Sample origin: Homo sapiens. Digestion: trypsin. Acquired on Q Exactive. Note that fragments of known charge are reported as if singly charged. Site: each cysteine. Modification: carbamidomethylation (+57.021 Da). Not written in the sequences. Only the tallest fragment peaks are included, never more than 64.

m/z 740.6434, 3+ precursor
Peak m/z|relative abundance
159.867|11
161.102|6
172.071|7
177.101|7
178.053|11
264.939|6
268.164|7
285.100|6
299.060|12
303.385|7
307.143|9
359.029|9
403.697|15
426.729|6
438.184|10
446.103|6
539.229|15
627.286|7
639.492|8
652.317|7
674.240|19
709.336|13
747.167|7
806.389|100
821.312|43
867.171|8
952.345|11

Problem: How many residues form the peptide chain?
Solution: Peptide length = 19 residues.

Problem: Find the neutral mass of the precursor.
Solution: 2218.908 Da, i.e. (m/z − 1.00728) × 3.

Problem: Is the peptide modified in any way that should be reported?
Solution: Yes, report oxidation on M1.

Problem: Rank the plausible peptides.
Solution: M[Oxidation]HSMNGFMYGNQPGLTMCK (highly likely, 85%); MHSM[Oxidation]NGFMYGNQPGLTMCK (less likely, 10%)

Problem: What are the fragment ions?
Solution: y2 +CK (307.143) | y3 +M (438.184) | y4 +T (539.229) | y5 +L (652.317) | y6 +G (709.336) | y7 +P (806.389) | y7^2 (403.697) | b2 +M[Oxidation]H (285.100) | b6 (674.240) | b7 +F (821.312) | b8 +M (952.345) | int(NG) (172.071) | int(PGL) (268.164)

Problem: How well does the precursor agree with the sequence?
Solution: The calculated m/z equals 740.6436; accordingly, the error equals -0.3 ppm.